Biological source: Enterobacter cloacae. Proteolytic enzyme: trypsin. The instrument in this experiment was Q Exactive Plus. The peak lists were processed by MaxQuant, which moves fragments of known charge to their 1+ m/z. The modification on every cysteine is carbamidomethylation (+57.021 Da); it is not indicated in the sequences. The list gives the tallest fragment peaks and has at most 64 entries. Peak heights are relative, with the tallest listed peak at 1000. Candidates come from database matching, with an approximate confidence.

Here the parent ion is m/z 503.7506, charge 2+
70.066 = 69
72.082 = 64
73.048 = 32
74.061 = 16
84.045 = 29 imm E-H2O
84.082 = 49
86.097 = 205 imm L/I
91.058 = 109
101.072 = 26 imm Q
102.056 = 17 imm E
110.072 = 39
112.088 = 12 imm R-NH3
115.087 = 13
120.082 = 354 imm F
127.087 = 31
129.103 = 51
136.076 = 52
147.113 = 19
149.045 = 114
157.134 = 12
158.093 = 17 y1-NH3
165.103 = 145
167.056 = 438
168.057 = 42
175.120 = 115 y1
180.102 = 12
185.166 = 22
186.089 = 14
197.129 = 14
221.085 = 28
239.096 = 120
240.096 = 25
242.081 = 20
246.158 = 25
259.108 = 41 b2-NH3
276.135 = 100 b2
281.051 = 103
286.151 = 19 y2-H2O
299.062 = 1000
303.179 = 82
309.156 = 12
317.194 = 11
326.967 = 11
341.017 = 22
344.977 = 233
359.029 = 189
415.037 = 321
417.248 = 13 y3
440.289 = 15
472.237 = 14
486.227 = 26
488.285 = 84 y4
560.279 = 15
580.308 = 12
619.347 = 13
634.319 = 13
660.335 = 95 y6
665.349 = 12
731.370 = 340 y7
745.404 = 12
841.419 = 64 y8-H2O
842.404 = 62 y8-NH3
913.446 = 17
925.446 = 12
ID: FQAGDALER (99%)
Modifications: none
Chemical formula: C43H67N13O15
Calculated monoisotopic mass: 1005.4880 Da
Mass error: -1.3 ppm
Matched intensity: 30%
Bonds covered: 5 of 8
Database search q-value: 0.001
Order taken from the database: F1-Q2, G4-D5, L7-E8